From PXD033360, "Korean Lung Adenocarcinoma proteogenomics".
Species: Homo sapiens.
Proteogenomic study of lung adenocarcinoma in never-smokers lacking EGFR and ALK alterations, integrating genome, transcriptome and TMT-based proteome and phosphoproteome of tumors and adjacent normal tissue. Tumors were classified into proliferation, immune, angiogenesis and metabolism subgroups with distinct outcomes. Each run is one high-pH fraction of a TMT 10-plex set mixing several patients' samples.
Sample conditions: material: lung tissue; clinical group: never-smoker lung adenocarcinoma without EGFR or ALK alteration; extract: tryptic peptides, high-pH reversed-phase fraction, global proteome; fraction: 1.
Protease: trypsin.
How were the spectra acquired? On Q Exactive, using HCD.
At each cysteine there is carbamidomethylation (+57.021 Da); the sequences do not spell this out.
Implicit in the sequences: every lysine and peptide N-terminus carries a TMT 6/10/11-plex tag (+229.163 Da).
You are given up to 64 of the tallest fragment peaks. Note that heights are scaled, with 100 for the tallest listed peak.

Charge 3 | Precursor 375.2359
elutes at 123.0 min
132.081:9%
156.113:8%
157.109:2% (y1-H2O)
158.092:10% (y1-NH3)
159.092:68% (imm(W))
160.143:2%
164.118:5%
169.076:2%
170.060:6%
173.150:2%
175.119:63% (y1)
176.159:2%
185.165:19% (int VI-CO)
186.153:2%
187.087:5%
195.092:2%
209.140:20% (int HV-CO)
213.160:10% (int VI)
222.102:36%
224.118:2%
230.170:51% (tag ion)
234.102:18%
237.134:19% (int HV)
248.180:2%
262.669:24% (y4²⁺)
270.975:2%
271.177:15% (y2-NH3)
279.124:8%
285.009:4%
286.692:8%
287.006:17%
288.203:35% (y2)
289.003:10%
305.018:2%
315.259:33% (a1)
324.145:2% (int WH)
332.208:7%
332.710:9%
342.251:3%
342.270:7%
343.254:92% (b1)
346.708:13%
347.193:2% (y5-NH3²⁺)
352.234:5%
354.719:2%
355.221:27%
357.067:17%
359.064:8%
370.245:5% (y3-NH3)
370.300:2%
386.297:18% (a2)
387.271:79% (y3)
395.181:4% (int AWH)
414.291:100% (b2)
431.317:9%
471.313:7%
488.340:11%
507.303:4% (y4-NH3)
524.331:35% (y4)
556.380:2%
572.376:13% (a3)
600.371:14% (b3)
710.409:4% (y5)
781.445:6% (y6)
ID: IAWHVIR
Chance of being right: 0.99
Could also be: none in contention
Intensity explained: 73%
Bonds covered: 6 of 6
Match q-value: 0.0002
From protein: Carboxypeptidase B2 (CPB2, Q96IY4)
Protein positions: 415-421
Species: Homo sapiens
Measured neutral mass: 1122.686 Da
Order not shown by the fragments: none